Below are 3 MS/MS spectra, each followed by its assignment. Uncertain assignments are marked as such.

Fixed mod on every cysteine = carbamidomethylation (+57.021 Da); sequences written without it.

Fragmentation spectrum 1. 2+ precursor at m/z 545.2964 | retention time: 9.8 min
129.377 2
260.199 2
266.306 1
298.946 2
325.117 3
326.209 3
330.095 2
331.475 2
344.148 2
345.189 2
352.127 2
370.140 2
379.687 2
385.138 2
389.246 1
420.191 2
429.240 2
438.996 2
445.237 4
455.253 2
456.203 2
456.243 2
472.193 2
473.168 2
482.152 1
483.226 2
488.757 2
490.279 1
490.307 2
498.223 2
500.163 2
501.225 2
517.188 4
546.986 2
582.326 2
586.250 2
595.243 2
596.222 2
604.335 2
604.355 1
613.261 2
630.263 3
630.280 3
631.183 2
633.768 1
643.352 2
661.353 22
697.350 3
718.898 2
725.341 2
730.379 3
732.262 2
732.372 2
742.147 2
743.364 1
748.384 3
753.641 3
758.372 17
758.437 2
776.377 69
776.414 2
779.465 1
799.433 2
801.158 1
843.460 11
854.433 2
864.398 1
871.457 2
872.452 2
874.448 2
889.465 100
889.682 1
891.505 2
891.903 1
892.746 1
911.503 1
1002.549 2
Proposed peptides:
1. SLLS(+27.99)GNTELK, 0.90
Labelled peaks:
- 260.199: y2
- 379.687: y7-H2O++
- 389.246: y3
- 429.240: b4
- 445.237: y8++
- 490.279: y4
- 604.335: y5
- 643.352: y6-H2O
- 661.353: y6
- 758.372: y7-H2O
- 776.377: y7
- 871.457: y8-H2O
- 872.452: y8-NH3
- 889.465: y8
- 1002.549: y9

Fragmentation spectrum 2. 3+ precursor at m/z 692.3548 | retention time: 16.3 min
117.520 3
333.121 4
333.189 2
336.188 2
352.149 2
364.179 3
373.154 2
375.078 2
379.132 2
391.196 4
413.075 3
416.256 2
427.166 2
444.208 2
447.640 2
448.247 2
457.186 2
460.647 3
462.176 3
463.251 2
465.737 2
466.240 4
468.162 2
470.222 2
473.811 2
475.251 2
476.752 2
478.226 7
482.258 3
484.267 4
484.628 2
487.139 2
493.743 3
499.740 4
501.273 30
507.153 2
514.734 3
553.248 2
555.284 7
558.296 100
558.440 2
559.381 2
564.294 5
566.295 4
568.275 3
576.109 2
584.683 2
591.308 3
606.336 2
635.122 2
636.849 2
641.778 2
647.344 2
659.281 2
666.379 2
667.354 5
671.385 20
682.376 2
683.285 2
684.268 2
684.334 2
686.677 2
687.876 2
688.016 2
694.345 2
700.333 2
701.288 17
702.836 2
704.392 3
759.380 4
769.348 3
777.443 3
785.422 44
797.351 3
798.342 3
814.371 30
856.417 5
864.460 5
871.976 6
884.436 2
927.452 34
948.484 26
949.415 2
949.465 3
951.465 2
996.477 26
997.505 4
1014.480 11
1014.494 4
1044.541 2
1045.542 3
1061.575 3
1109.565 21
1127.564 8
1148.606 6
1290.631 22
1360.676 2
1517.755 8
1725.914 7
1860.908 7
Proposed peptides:
1. ANM(+15.99)PDK(+27.99)IISLYNIGPAASR, 0.75
2. anything else, 0.25
Labelled peaks:
- 333.121: b3
- 333.189: y3
- 336.188: y7++
- 391.196: int(LYN)
- 465.737: y9-H2O++
- 466.240: y9-NH3++
- 478.226: int(SLYN)
- 482.258: int(PDK(+27.99)I)
- 501.273: y5
- 555.284: b10-H2O++
- 558.296: y6
- 564.294: b10++
- 566.295: y11-NH3++
- 671.385: y7
- 682.376: int(PDK(+27.99)IIS)
- 683.285: b6-H2O
- 684.268: b6-NH3
- 686.677: prec-NH3+++
- 687.876: y13++
- 701.288: b6
- 702.836: b12++
- 759.380: b13++
- 785.422: y8
- 797.351: b7-NH3
- 814.371: b7
- 871.976: y16++
- 927.452: b8
- 948.484: y9
- 996.477: b9-H2O
- 1014.494: b9
- 1044.541: y10-NH3
- 1045.542: y10-NH3 M+1
- 1061.575: y10
- 1109.565: b10-H2O
- 1127.564: b10
- 1148.606: y11
- 1290.631: b11
- 1517.755: b13
- 1725.914: y16-NH3

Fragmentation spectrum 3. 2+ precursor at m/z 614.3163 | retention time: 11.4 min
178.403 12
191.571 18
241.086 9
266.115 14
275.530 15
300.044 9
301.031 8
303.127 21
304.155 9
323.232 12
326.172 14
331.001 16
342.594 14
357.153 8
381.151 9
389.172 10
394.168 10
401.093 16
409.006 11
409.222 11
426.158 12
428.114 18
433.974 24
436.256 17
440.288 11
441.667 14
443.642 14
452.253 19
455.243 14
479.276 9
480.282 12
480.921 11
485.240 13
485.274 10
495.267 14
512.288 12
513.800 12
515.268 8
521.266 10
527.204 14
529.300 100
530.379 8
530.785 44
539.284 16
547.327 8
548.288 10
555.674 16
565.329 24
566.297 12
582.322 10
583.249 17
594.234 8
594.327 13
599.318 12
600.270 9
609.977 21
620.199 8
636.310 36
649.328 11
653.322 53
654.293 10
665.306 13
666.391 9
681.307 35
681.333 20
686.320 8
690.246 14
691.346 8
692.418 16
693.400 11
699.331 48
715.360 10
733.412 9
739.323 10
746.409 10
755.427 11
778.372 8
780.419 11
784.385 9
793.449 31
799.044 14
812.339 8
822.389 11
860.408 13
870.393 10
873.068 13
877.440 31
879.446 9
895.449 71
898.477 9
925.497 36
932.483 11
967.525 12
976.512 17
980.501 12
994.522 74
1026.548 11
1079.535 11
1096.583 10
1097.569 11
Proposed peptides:
1. SNTPIS(+27.99)APVVTN, 0.90
Labelled peaks:
- 303.127: b3
- 326.172: int(PIS(+27.99))
- 529.300: y5
- 582.322: y6-H2O
- 699.331: b7
- 715.360: y7
- 778.372: b8-H2O
- 877.440: b9-H2O
- 895.449: b9
- 925.497: y9
- 976.512: b10-H2O
- 994.522: b10
- 1026.548: y10

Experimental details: Proteins were subjected to digestion with trypsin. Instrument: timsTOF Pro, CID.